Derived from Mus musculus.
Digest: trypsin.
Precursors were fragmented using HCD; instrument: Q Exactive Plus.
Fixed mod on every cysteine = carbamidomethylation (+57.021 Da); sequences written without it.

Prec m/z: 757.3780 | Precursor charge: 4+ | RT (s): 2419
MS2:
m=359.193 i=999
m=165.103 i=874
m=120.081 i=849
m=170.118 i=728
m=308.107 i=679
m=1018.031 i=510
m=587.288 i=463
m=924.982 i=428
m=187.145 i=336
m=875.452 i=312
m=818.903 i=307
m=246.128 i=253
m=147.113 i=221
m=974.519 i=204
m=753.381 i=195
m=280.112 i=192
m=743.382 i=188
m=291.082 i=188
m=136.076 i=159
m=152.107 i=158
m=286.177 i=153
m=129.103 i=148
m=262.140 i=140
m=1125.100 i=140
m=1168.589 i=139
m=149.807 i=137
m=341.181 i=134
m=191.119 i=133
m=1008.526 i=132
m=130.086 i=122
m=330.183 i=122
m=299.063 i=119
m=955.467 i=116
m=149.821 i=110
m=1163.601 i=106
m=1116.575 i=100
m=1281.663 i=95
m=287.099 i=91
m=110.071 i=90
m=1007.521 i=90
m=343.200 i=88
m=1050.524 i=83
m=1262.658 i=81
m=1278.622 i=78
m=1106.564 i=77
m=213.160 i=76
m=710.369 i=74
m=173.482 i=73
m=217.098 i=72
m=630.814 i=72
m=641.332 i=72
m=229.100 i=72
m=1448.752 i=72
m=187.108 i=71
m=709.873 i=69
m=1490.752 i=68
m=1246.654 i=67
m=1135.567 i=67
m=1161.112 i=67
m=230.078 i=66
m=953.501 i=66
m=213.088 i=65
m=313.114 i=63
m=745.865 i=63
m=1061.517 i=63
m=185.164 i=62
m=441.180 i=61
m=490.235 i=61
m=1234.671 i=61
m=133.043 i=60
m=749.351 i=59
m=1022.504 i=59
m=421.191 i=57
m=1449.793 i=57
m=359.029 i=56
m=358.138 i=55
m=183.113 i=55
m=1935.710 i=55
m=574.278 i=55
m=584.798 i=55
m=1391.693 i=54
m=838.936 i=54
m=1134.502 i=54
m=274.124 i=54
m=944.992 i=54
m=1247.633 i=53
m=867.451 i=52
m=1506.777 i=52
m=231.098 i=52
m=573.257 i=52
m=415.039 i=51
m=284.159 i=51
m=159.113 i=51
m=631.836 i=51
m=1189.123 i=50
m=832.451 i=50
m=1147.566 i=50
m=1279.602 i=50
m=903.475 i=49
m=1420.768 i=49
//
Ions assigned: y1 at 147.113; y2 at 262.140; y3 at 359.193; y4 at 490.235; y5 at 587.288; y7 at 743.382; y9 at 955.467; y11 at 1168.589; y11^2+ at 584.798; y12 at 1281.663; y12^2+ at 641.332; y13^2+ at 709.873; y14^2+ at 753.381; y20^2+ at 1125.100; y22^2+ at 1189.123; b2 at 308.107; b3 at 421.191; y1-H2O at 129.103; y1-NH3 at 130.086; y3-H2O at 341.181; y20-NH3^2+ at 1116.575; a2 at 280.112; internal SVV at 286.177; internal DNG at 287.099; internal DNGA at 358.138; internal PMPD at 441.180; H immonium at 110.071; F immonium at 120.081; C(cam) immonium at 133.043; y13^2+ M+1 at 710.369
Proposed sequence: FCLDNGAK(but)SVVLM(ox)SHLGRPDGVPMPDK
Confidence: 85%
Modifications: butyrylation on K8 and oxidation on M13
Theoretical neutral mass: 3025.4824 Da
Error: +0.2 ppm
Backbone bonds with an ion: 15 of 26
Protein match: Phosphoglycerate kinase 1 (Pgk1, P09411)
Position in protein: 49-75
Protein's organism: Mus musculus
Observed mass: 3025.483 Da
Residues the ladder does not order: F1-C2, D4-N5, G6-A7, K8-M13, G17-R18, P19-D20, G21-V22